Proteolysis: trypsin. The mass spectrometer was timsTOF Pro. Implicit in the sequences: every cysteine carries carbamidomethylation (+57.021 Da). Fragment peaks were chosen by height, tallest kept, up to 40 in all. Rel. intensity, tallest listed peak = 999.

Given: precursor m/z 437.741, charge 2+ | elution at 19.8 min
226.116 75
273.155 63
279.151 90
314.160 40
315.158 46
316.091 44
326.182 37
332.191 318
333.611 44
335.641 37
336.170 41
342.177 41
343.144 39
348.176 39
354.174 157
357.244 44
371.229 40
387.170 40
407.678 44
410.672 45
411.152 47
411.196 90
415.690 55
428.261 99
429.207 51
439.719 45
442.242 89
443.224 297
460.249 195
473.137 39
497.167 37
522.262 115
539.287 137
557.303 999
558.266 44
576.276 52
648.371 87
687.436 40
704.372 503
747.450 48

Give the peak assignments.
226.116 [internal PQ], 279.151 [y(5)²⁺], 332.191 [y(3)], 354.174 [internal PQQ], 411.196 [internal PQQG], 443.224 [y(4)-NH3], 460.249 [y(4)], 557.303 [y(5)], 704.372 [y(6)]

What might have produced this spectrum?
AVFPQQGK
How sure: 98%

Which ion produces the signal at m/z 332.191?
m/z 332.191, ion y(3), the last 3 residues (QGK), charge 1+.

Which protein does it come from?
N-succinylarginine dihydrolase 2 (astB2, Q9A7W1), residues 230 to 237.

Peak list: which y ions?
y3, y4, y5 and y6.

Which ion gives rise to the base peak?
The ion y(5) accounts for m/z 557.303: the last 5 residues (PQQGK), charge 1+.